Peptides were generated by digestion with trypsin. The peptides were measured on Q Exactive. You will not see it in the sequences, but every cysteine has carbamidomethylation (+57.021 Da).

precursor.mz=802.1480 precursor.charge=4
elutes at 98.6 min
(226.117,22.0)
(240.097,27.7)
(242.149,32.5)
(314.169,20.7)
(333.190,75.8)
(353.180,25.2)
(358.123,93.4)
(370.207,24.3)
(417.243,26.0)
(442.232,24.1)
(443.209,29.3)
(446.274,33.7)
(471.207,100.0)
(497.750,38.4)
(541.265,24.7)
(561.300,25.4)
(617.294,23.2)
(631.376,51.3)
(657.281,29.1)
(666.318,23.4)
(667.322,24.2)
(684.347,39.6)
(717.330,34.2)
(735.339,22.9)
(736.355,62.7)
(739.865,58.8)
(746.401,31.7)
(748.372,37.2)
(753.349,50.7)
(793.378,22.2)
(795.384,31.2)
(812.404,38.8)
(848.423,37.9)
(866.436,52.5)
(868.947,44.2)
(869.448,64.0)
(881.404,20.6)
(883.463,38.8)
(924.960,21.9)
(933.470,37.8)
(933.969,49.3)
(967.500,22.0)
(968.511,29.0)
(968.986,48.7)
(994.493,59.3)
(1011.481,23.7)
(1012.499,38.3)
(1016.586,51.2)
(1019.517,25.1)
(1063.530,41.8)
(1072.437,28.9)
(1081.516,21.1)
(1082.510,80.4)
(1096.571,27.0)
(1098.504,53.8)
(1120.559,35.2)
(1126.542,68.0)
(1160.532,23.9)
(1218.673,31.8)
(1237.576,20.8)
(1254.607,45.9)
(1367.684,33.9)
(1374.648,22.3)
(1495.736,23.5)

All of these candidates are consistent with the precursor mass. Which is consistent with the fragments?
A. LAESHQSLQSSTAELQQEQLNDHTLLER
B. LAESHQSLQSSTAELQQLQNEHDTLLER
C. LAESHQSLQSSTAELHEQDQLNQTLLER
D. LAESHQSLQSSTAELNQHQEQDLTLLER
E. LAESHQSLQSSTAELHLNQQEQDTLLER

B fits best. Matches (b and y ions) = 22 for A, 26 for B, 16 for C, 16 for D and 17 for E.

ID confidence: very strong
Peak identities: 242.149 -> int(LQ), 314.169 -> b3, 370.207 -> int(LQQ), 417.243 -> y3, 442.232 -> y7 2+, 497.750 -> b9 2+, 541.265 -> b10 2+, 631.376 -> y5, 666.318 -> b6, 684.347 -> y11 2+, 735.339 -> b14 2+, 739.865 -> y12-NH3 2+, 746.401 -> y6, 748.372 -> y12 2+, 753.349 -> b7, 812.404 -> y13 2+, 848.423 -> b8-H2O, 866.436 -> b8, 868.947 -> y14 2+, 869.448 -> y14 2+ M+1, 883.463 -> y7, 924.960 -> y15-NH3 2+, 933.470 -> y15 2+, 933.969 -> y15 2+ M+1, 968.986 -> y16 2+, 994.493 -> b9, 1012.499 -> y8, 1019.517 -> y17 2+, 1081.516 -> b10, 1126.542 -> y9, 1237.576 -> y10-NH3, 1254.607 -> y10, 1367.684 -> y11, 1495.736 -> y12